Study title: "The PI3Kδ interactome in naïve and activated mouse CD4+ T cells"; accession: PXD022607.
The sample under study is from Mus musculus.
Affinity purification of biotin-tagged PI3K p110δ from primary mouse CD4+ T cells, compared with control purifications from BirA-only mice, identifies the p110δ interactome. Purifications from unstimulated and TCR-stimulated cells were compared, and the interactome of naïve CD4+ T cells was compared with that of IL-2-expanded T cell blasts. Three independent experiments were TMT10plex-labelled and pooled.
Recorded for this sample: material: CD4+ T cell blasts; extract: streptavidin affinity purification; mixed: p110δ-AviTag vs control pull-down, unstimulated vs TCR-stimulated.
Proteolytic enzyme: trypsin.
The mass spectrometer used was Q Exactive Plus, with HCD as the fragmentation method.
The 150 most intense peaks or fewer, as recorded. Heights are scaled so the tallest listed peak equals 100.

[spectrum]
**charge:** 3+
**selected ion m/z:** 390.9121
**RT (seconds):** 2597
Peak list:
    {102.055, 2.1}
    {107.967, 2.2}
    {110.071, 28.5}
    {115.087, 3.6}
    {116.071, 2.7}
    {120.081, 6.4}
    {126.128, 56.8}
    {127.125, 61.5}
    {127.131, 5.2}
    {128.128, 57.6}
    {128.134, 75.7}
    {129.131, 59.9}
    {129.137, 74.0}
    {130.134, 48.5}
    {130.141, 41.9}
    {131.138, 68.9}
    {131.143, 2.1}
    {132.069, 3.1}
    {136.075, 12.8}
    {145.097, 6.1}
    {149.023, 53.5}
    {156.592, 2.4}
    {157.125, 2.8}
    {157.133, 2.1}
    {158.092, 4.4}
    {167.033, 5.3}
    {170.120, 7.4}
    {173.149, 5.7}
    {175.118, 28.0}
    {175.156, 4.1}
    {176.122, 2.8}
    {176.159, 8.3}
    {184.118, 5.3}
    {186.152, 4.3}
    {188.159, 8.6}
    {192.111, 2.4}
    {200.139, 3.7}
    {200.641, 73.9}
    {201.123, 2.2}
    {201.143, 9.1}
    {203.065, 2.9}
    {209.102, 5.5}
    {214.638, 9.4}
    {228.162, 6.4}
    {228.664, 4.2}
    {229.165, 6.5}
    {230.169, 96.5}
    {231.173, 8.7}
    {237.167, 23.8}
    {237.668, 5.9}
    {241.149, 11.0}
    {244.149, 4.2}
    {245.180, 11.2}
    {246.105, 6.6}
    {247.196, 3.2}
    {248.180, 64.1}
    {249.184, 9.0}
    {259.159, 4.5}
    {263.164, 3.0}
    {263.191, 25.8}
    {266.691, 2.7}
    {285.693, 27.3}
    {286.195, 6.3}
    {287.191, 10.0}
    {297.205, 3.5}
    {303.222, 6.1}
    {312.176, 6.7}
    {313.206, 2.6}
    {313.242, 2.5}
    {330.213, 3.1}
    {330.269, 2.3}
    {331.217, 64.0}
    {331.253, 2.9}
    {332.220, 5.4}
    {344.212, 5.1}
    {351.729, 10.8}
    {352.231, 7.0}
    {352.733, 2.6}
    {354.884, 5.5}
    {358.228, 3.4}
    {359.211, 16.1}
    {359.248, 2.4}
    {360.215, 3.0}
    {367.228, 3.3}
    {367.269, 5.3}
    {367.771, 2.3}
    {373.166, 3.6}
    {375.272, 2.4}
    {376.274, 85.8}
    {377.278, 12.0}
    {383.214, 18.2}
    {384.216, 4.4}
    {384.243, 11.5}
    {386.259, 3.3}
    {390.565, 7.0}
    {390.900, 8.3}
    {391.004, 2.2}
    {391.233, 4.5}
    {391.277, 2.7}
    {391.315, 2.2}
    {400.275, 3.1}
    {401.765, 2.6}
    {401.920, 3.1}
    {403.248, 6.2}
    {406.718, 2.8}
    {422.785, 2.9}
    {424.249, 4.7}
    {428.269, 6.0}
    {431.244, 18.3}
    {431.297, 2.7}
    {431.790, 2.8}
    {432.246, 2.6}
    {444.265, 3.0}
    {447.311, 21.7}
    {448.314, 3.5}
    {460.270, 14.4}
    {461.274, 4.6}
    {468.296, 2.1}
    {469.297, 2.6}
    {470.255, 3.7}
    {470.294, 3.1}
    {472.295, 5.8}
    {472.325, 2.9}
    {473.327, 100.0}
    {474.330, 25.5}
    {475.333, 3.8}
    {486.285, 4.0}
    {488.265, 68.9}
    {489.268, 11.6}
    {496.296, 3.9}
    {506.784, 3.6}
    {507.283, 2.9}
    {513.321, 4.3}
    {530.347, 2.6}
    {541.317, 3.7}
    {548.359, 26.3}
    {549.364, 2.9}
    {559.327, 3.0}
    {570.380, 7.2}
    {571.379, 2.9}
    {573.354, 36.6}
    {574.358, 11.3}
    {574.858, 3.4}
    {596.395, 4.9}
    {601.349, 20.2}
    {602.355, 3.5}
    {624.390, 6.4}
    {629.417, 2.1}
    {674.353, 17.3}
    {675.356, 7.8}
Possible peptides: {"(+229.16)-GGSGLPPK(+229.16)": "secure"}
Formula: C47[13C]8H93N11[15N]2O14 | Calculated mass: 1169.7174 Da | Mass error: -2.5 ppm | Share of listed intensity explained: 57% | Bonds covered: 7 of 7 | Protein: Probable ATP-dependent RNA helicase DDX17 (Ddx17, Q501J6) | Precursor neutral mass: 1169.714 Da | Order taken from the database: none
Labelled peaks:
m/z 473.327: y2
m/z 230.169: tag ion
m/z 376.274: y1
m/z 128.134: reporter ion
m/z 129.137: reporter ion
m/z 131.138: reporter ion
m/z 488.265: b4
m/z 127.125: reporter ion
m/z 129.131: reporter ion
m/z 128.128: reporter ion
m/z 126.128: reporter ion
m/z 130.134: reporter ion
m/z 130.141: reporter ion
m/z 573.354: a5
m/z 285.693: y3++
m/z 474.330: y2 13C
m/z 237.167: y2++
m/z 601.349: b5
m/z 431.244: b3
m/z 460.270: a4
m/z 377.278: y1 13C
m/z 489.268: b4 13C
m/z 574.358: a5 13C
m/z 287.191: b1
m/z 231.173: tag ion 13C
m/z 570.380: y3
m/z 286.195: y3++ 13C
m/z 403.248: a3
m/z 237.668: y2++ 13C
m/z 127.131: reporter ion
m/z 344.212: b2
m/z 461.274: a4 13C
m/z 475.333: y2 13C2
m/z 470.255: b4-H2O
m/z 602.355: b5 13C
m/z 571.379: y3 13C
m/z 432.246: b3 13C
m/z 359.248: y1-NH3
m/z 131.143: reporter ion